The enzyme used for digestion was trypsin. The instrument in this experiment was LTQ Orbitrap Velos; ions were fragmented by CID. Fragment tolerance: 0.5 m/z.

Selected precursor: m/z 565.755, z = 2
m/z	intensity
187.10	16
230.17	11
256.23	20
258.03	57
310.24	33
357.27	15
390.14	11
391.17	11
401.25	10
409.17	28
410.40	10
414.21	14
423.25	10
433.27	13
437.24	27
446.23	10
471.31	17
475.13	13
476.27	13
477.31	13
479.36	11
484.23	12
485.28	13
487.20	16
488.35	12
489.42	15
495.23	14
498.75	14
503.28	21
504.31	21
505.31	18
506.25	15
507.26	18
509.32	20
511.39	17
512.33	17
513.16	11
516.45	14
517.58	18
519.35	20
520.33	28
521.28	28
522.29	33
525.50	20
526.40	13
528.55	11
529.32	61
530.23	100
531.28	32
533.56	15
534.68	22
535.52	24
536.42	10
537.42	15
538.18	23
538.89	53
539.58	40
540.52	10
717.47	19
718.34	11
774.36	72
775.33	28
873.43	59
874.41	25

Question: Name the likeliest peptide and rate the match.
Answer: AWVGGVGNY(ph)K - very strong

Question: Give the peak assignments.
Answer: 390.14 = y2, 717.47 = y6, 774.36 = y7, 873.43 = y8, 530.23 = y9++, 258.03 = b2, 357.27 = b3, 414.21 = b4, 471.31 = b5, 487.20 = y3-NH3, 230.17 = a2, 718.34 = y6 isotope, 775.33 = y7 isotope, 874.41 = y8 isotope

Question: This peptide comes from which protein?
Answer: Branched-chain-amino-acid aminotransferase, mitochondrial (BCAT2, O15382), residues 220 to 229.